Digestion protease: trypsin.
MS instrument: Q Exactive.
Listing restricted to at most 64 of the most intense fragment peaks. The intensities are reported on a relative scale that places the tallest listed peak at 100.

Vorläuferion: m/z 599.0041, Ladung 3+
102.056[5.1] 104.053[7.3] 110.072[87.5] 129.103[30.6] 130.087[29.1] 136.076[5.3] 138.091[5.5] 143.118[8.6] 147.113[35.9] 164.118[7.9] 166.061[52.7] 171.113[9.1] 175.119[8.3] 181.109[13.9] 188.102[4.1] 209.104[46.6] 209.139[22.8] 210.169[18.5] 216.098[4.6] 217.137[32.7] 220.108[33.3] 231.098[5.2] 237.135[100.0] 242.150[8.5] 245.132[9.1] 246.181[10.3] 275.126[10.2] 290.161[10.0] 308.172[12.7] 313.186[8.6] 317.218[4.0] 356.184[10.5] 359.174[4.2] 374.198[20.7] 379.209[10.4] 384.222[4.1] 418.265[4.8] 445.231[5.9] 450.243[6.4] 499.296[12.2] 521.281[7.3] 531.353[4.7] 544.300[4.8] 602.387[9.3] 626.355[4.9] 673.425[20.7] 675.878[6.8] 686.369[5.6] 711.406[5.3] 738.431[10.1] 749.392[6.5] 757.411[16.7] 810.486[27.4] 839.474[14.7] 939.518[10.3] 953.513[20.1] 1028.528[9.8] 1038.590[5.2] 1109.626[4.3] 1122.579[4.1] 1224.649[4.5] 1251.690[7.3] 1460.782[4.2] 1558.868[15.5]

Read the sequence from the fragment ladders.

Neutral mass 1793.990 Da (precursor m/z 599.0041, 3+).

From a start of water plus a proton (19.018), the y ions read from the C-terminal end:
y1 147.113: +128.095 = K
y2 246.181: +99.068 = V
y3 317.218: +71.037 = A
y4 418.265: +101.047 = T
y5 531.353: +113.088 = L/I
y6 602.387: +71.034 = A
y7 673.425: +71.038 = A
y8 810.486: +137.061 = H
y9 939.518: +129.032 = E
y10 1038.590: +99.072 = V
y11 1109.626: +71.036 = A
y13 1251.690: +142.064 = perhaps A + A
y? 1558.868: +307.178 = an open gap
From the final y ion to the full peptide (MH+): 236.13 = a gap that fits H + V (order open)

From the N-terminus, the b series, with one proton (1.007) as its origin:
b2 237.135: +236.128 = a gap that fits H + V (order open)
b3 374.198: +137.063 = H
b4 445.231: +71.033 = A
b5 544.300: +99.069 = V
b7 686.369: +142.069 = perhaps A + A
b8 757.411: +71.042 = A
b? 1122.579: +365.168 = an open gap

What the steps support is [gap 236.128]HAV[gap 142.069]AVEHAALTAVK; they leave the rest open. Mass does not tell L from I, so L stands for either.

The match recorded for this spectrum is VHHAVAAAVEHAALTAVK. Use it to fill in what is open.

The gap of 236.128 is VH, calculated 236.127.
The gap of 142.069 is AA, calculated 142.074.
The peptide's calculated mass is 1793.990 Da.

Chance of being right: 0.99
Identified fragments:
m/z 147.11: y1
m/z 246.18: y2
m/z 317.22: y3
m/z 418.27: y4
m/z 531.35: y5
m/z 602.39: y6
m/z 673.43: y7
m/z 810.49: y8
m/z 939.52: y9
m/z 1038.59: y10
m/z 1109.63: y11
m/z 1251.69: y13
m/z 626.36: y13++
m/z 711.41: y15++
m/z 1558.87: y16
m/z 237.14: b2
m/z 374.20: b3
m/z 445.23: b4
m/z 544.30: b5
m/z 308.17: b6++
m/z 686.37: b7
m/z 757.41: b8
m/z 379.21: b8++
m/z 1122.58: b11
m/z 129.10: y1-H2O
m/z 130.09: y1-NH3
m/z 839.47: y17-H2O++
m/z 356.18: b3-H2O
m/z 1460.78: b15-H2O
m/z 209.14: a2
m/z 143.12: int(AV-CO)
m/z 171.11: int(AV)
m/z 181.11: int(HA-CO)
m/z 209.10: int(HA)
m/z 242.15: int(AVA)
m/z 275.13: int(HH)
m/z 313.19: int(AVAA)
m/z 102.06: immonium E
m/z 110.07: immonium H